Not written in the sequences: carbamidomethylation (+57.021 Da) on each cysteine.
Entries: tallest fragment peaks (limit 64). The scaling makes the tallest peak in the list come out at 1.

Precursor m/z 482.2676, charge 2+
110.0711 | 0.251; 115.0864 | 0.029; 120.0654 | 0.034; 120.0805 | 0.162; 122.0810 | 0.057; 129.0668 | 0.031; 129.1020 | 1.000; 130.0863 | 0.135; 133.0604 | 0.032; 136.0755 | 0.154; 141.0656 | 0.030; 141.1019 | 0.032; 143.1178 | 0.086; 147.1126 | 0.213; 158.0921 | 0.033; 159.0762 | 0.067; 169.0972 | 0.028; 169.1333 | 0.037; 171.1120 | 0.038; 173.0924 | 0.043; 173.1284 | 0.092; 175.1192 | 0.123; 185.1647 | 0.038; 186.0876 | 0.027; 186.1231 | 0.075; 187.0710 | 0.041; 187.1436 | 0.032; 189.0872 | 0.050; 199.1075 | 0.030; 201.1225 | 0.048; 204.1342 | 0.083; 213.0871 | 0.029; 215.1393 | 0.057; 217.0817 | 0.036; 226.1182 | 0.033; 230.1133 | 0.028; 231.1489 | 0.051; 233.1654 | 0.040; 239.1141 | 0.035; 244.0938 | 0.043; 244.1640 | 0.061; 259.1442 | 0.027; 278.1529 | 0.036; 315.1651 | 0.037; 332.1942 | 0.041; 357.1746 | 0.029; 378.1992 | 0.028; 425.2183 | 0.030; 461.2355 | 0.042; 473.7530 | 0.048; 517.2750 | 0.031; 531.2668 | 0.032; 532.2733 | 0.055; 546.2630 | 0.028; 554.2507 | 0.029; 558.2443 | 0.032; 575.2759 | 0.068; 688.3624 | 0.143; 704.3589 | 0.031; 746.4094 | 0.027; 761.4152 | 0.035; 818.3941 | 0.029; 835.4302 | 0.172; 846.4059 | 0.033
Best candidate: KFLNEQGK, good
Molecular formula: C43H70N12O13; Calculated mass: 962.5185 Da; Precursor mass error: +2.2 ppm; Share of listed intensity explained: 49%; Bond coverage: 7 of 7; Residues whose order the peaks leave open: none
Marked peaks:
120.0805 → imm. F
129.1020 → y1-H2O
130.0863 → y1-NH3
147.1126 → y1
186.1231 → y2-H2O
204.1342 → y2
259.1442 → b2-NH3
315.1651 → y3-NH3
332.1942 → y3
357.1746 → internal LNE
461.2355 → y4
473.7530 → p-NH3(2+)
575.2759 → y5
688.3624 → y6
835.4302 → y7

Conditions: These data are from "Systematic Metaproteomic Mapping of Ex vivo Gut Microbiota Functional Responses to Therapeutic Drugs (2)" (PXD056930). The study tests how 312 therapeutic compounds affect the metaproteomes of six ex vivo cultured human gut microbiota, looking at functional redundancy and antimicrobial resistance proteins. This deposit holds two label-free runs from the drug-screen plates. Experimental condition: organism: human gut metagenome; material: feces (ex vivo cultured gut microbiota). The protein sample was treated with trypsin for digestion. Instrument: Orbitrap Exploris 480; fragmentation: HCD.